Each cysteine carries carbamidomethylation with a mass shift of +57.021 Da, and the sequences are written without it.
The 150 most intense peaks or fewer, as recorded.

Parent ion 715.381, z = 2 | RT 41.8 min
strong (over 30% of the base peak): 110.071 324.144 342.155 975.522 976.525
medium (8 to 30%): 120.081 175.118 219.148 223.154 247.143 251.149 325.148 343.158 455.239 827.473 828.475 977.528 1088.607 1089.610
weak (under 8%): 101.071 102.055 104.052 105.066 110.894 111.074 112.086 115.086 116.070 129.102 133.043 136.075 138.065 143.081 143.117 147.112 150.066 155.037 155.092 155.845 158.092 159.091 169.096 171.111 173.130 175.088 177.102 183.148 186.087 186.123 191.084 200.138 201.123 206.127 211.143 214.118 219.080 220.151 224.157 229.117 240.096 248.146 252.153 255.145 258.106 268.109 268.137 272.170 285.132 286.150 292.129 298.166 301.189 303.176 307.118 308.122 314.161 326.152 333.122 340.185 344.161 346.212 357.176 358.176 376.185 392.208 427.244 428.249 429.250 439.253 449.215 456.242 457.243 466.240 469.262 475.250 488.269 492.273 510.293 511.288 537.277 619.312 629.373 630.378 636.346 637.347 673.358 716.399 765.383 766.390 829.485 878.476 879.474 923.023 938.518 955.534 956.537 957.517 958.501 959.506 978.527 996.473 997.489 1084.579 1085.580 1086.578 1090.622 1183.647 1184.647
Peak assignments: 101.07 imm(Q), 102.06 imm(E), 110.07 imm(H), 111.07 imm(H) isotope, 112.09 imm(R-NH3), 120.08 imm(F), 136.08 imm(Y), 143.12 internal VA-CO, 158.09 y1-NH3, 171.11 internal VA, 175.12 y1, 177.10 a2, 183.15 internal LP-CO, 201.12 internal EV-CO, 211.14 internal LP, 223.15 internal HL-CO, 224.16 internal HL-CO isotope, 229.12 internal EV, 251.15 internal HL, 252.15 internal HL isotope, 285.13 internal FH, 286.15 y2-NH3, 292.13 internal YQ, 303.18 y2, 314.16 a3, 324.14 b3-H2O, 325.15 b3-H2O isotope, 326.15 b3-H2O 2nd isotope, 340.19 internal PLE, 342.16 b3, 343.16 b3 isotope, 344.16 b3 2nd isotope, 427.24 a4, 428.25 a4 isotope, 429.25 a4 2nd isotope, 439.25 internal PLEV, 449.22 y3-NH3, 455.24 b4, 456.24 b4 isotope, 457.24 b4 2nd isotope, 466.24 y3, 488.27 y8++, 510.29 internal PLEVA, 537.28 y4, 619.31 y5-NH3, 636.35 y5, 637.35 y5 isotope, 673.36 internal PLEVAY, 765.38 y6, 766.39 y6 isotope, 878.48 y7, 879.47 y7 isotope, 957.52 y8-H2O, 958.50 y8-NH3, 959.51 y8-NH3 isotope, 975.52 y8, 976.53 y8 isotope, 977.53 y8 2nd isotope, 978.53 y8 3rd isotope, 1088.61 y9, 1089.61 y9 isotope, 1090.62 y9 2nd isotope
ID: GFHLPLEVAYQR
Probability: 99%
Calculated mass: 1428.7514 Da; Bond coverage: 9 of 11; Source protein: Plectin (PLEC, Q15149); Observed mass: 1428.747 Da; Order taken from the database: G1-H3

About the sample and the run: Biological source: Homo sapiens. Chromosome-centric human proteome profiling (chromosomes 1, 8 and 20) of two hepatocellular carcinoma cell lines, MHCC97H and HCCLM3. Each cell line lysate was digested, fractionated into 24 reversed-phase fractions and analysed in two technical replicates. Conditions of this sample: run type: fraction series; strain: HCCLM3; material: cells; health: hepatocellular carcinoma; method: Q Exactive, data-dependent LC-MS/MS. How were the ions fragmented? By HCD.